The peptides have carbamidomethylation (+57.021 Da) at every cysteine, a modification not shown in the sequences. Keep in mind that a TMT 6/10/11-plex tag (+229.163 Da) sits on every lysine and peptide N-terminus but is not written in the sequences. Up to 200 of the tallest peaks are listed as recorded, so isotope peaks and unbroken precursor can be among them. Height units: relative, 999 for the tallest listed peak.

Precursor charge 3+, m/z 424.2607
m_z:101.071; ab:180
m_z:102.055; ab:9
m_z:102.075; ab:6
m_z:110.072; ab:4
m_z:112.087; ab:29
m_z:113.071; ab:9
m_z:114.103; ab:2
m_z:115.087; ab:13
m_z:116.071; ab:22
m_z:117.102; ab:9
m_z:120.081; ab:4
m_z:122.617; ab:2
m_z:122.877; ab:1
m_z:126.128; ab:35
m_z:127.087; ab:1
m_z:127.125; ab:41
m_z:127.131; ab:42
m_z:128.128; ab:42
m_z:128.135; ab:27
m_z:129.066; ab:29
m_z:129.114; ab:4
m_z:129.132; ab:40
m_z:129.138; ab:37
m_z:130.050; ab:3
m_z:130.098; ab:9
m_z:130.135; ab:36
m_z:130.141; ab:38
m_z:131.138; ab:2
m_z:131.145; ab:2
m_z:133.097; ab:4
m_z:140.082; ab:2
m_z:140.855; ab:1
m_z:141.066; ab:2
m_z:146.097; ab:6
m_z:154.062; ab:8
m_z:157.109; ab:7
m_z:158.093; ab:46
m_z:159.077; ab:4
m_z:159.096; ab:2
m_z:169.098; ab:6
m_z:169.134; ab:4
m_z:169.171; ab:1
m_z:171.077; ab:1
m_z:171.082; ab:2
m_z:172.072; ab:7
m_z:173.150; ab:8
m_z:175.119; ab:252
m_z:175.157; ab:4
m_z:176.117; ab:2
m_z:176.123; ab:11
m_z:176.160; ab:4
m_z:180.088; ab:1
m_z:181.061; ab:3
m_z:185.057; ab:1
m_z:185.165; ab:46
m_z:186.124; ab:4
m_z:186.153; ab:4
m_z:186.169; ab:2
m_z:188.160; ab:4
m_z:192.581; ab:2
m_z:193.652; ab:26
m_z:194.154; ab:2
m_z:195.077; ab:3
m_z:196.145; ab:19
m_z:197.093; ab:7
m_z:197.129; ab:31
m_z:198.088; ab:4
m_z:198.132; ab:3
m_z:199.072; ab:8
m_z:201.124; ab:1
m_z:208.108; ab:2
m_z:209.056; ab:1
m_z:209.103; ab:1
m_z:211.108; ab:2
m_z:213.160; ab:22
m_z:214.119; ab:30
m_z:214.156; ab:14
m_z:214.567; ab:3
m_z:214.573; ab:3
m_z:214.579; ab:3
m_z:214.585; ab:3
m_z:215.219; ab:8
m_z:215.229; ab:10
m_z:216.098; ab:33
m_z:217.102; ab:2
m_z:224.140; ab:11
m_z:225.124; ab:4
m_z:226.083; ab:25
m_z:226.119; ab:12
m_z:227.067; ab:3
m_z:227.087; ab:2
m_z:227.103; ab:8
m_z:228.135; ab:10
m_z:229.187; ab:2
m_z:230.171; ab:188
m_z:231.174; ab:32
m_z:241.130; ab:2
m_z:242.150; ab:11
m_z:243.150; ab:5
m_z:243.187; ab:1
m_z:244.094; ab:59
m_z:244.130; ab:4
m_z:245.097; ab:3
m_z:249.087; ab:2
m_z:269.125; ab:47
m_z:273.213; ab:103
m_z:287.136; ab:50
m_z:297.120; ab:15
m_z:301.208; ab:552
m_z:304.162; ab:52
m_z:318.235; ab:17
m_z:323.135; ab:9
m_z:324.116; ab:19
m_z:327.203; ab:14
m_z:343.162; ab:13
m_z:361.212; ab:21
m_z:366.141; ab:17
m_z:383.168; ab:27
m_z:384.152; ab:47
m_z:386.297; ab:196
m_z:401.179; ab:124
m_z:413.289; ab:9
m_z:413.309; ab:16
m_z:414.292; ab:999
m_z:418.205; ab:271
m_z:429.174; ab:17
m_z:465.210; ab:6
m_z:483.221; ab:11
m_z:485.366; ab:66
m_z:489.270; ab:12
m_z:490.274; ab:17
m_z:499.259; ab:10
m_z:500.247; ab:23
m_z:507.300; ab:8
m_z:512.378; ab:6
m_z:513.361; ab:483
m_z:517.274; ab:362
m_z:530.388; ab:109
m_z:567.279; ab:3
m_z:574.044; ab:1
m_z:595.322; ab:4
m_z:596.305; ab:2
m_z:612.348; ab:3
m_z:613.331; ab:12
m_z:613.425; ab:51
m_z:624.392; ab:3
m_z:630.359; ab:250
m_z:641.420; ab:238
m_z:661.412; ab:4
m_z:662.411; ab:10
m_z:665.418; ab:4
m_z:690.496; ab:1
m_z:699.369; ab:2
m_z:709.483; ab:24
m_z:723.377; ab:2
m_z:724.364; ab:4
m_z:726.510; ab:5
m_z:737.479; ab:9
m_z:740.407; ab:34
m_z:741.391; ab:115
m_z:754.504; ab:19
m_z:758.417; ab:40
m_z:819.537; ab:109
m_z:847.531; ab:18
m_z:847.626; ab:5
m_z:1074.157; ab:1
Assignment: AIVQLVNER, probability 99%
Elemental formula: C53[13C]4H100N15[15N]O16; Monoisotopic mass: 1269.7608 Da; Mass error: -0.4 ppm; Explained intensity: 84%; Taxon: Homo sapiens; Order not shown by the fragments: none
Ion assignments: 175.119: y1 | 304.162: y2 | 418.205: y3 | 517.274: y4 | 630.359: y5 | 758.417: y6 | 301.208: b1 | 414.292: b2 | 513.361: b3 | 641.420: b4 | 754.504: b5 | 157.109: y1-H2O | 158.093: y1-NH3 | 287.136: y2-NH3 | 401.179: y3-NH3 | 499.259: y4-H2O | 500.247: y4-NH3 | 612.348: y5-H2O | 613.331: y5-NH3 | 740.407: y6-H2O | 741.391: y6-NH3 | 624.392: b4-NH3 | 737.479: b5-NH3 | 273.213: a1 | 386.297: a2 | 485.366: a3 | 613.425: a4 | 726.510: a5 | 185.165: int IV-CO | 186.124: int VN-CO | 213.160: int IV | 214.119: int VN | 214.156: int QL-CO | 216.098: int NE-CO | 226.083: int NE-H2O | 228.135: int VQ | 242.150: int QL | 244.094: int NE | 327.203: int LVN | 343.162: int VNE | 101.071: immonium Q | 102.055: immonium E | 112.087: immonium R-NH3 | 129.114: immonium R | 230.171: cleaved tag | 126.128: reporter | 127.125: reporter | 127.131: reporter | 128.128: reporter | 128.135: reporter | 129.132: reporter | 129.138: reporter | 130.135: reporter | 130.141: reporter | 131.138: reporter | 131.145: reporter | 102.075: immonium Q 13C | 159.096: y1-NH3 13C | 176.123: y1 13C | 186.169: int IV-CO 13C | 217.102: int NE-CO 13C | 227.087: int NE-H2O 13C | 231.174: cleaved tag 13C | 245.097: int NE 13C

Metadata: The sample was obtained from Homo sapiens. The sample: strain: iPSC line with NKX2-1 GFP and SFTPC tdTomato reporters; material: iPSC-derived alveolar epithelial type 2 cells; genotype: doxycycline-inducible KRAS G12D in AAVS1; extract: whole proteome; tmt mix: doxycycline vs vehicle. Digestion of the proteins employed trypsin. Instrument = Q Exactive HF-X. Where isotope peaks gave a fragment's charge, it was converted to its singly charged m/z.